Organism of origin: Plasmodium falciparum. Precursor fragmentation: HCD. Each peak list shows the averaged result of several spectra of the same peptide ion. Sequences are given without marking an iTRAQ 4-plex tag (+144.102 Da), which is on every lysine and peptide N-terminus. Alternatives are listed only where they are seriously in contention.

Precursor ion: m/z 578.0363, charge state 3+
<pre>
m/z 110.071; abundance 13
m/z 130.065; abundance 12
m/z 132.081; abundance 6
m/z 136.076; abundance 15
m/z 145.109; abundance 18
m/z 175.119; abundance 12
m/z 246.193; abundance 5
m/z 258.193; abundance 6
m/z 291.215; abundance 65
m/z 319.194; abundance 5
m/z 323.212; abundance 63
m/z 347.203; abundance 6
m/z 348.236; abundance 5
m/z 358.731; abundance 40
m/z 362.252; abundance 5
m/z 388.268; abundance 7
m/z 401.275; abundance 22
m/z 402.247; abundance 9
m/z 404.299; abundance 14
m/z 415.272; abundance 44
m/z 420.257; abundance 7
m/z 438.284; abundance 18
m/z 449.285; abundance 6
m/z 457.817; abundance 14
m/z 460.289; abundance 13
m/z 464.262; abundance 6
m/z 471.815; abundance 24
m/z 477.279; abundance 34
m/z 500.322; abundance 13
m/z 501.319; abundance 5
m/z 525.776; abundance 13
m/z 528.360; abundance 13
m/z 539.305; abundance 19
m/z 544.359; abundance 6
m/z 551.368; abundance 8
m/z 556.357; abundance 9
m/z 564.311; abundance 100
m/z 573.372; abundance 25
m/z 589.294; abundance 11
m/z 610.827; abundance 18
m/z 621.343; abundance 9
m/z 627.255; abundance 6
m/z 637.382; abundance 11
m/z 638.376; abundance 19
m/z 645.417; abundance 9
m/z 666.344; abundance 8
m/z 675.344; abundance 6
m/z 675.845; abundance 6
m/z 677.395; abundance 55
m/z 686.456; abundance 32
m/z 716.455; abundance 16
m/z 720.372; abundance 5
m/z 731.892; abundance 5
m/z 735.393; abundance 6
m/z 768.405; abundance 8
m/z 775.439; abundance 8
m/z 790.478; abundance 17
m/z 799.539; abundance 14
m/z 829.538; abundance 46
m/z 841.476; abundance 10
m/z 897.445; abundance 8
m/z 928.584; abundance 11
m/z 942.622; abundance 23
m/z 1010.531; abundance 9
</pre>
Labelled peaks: y1 at 291.215; y2 at 420.257; y3 at 477.279; y4 at 564.311; y5 at 677.395; y6 at 790.478; b1 at 258.193; b3 at 645.417; b3^2+ at 323.212; b4 at 716.455; b4^2+ at 358.731; b5 at 829.538; b5^2+ at 415.272; b6 at 942.622; b6^2+ at 471.815; b7^2+ at 528.360; y2-H2O at 402.247; cleaved tag at 145.109
Candidates:
1. LKDALIILSGEK [0.99]
Modified residues: only the fixed ones
Calculated mass: 1731.0871 Da
Backbone bonds with an ion: 10 of 11